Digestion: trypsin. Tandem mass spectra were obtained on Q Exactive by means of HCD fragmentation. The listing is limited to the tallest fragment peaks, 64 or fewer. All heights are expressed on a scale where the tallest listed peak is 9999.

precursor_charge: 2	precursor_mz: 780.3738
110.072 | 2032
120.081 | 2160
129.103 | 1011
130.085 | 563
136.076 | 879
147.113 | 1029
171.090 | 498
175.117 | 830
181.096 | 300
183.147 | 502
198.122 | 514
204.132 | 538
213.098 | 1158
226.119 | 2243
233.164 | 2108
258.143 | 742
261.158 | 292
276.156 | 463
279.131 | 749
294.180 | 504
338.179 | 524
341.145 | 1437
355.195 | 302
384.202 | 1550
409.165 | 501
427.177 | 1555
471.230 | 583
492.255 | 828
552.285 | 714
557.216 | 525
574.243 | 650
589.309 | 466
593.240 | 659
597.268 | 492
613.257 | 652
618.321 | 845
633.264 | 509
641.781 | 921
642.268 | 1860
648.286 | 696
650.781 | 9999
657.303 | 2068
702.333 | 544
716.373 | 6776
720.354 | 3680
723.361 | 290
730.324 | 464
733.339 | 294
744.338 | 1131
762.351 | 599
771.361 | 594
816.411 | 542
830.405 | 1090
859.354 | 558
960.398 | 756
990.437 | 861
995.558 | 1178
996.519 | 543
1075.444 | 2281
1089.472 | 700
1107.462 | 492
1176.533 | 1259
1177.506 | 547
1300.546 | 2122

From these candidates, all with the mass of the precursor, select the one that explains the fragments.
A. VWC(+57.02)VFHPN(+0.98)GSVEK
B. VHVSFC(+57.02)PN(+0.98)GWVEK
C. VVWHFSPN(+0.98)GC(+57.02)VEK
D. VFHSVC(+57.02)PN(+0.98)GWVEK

(D)

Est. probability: 90%
Labelled peaks: 120.081 (imm F) | 657.303 (y11^2) | 110.072 (imm H) | 384.202 (b3) | 1176.533 (y10) | 830.405 (y7) | 147.113 (y1) | 129.103 (y1-H2O) | 990.437 (y8) | 618.321 (y5) | 258.143 (y2-H2O) | 552.285 (b5-H2O) | 648.286 (y11-H2O^2) | 771.361 (precursor-H2O^2) | 471.230 (b4) | 130.085 (y1-NH3) | 702.333 (a6) | 730.324 (b6) | 276.156 (y2) | 733.339 (y6)